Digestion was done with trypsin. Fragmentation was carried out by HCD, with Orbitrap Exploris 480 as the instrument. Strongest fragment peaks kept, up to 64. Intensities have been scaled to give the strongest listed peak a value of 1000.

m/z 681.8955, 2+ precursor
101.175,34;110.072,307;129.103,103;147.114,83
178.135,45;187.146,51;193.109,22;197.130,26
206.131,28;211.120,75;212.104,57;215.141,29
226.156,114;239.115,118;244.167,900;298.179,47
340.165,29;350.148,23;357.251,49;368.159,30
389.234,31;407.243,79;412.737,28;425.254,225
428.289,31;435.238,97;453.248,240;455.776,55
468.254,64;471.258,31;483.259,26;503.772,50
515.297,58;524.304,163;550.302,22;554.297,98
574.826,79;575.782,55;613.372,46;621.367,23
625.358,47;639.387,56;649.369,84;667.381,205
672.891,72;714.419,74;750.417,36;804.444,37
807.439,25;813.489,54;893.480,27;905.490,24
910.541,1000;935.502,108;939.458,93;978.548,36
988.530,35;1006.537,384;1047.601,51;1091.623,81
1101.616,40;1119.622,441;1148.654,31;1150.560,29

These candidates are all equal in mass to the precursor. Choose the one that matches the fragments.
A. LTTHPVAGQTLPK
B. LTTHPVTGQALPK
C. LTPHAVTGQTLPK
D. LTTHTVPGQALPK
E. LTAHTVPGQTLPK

B. b and y ions with a match: 21 for A, 25 for B, 12 for C, 22 for D and 12 for E.

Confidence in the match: 99%
Peaks accounted for: 147.114 y1 | 244.167 y2 | 357.251 y3 | 428.289 y4 | 613.372 y6 | 714.419 y7 | 813.489 y8 | 910.541 y9 | 455.776 y9^2+ | 1047.601 y10 | 524.304 y10^2+ | 1148.654 y11 | 574.826 y11^2+ | 625.358 y12^2+ | 215.141 b2 | 453.248 b4 | 550.302 b5 | 649.369 b6 | 750.417 b7 | 807.439 b8 | 935.502 b9 | 468.254 b9^2+ | 1006.537 b10 | 503.772 b10^2+ | 1119.622 b11 | 129.103 y1-H2O | 226.156 y2-H2O | 515.297 y10-H2O^2+ | 197.130 b2-H2O | 298.179 b3-H2O | 435.238 b4-H2O | 988.530 b10-H2O | 1101.616 b11-H2O | 187.146 a2 | 425.254 a4 | 978.548 a10 | 1091.623 a11 | 672.891 prec-H2O^2+ | 211.120 internal TH-CO | 239.115 internal TH | 340.165 internal TTH | 483.259 internal PVTGQ | 554.297 internal PVTGQA | 110.072 Imm-H